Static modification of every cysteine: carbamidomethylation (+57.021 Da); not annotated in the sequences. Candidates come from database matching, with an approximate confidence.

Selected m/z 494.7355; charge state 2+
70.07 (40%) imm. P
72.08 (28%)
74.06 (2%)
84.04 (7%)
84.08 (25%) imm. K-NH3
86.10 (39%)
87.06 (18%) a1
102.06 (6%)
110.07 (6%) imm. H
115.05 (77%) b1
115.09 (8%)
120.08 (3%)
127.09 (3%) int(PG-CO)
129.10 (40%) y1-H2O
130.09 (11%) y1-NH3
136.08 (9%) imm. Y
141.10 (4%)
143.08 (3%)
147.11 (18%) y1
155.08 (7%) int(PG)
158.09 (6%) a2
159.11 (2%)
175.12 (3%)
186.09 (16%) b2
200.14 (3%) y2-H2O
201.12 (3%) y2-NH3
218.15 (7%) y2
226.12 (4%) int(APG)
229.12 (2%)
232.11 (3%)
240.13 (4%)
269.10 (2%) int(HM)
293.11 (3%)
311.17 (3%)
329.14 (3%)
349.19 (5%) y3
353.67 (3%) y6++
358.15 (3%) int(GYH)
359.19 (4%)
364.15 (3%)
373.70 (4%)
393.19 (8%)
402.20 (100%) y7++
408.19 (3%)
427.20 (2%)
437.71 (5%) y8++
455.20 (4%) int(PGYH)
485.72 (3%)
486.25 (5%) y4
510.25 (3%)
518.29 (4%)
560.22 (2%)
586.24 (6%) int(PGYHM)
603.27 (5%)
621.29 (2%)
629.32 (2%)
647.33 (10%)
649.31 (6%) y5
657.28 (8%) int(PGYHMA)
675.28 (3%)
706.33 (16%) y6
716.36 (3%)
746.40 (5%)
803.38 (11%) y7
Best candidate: [Carbamyl]-AAPGYHMAK (confidence 99%)
Mods: carbamylation on the N-terminus
Calculated monoisotopic mass: 987.4596 Da
Error: -3.2 ppm
Intensity explained: 71%
Bond coverage: 8 of 8
Observed mass: 987.456 Da
Another precursor seems to contribute: EKYEAIVEENKK/3 at m/z 493.93, with y4 (518.29), b5 (621.29), y5 (647.33), y6 (746.40)

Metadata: Organism: Homo sapiens. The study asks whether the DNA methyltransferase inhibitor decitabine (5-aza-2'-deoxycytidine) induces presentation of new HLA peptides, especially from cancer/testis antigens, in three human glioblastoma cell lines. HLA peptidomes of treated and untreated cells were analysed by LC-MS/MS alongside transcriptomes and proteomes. Recorded for this sample: material: glioblastoma cell line cells. Peptide fragmentation: HCD.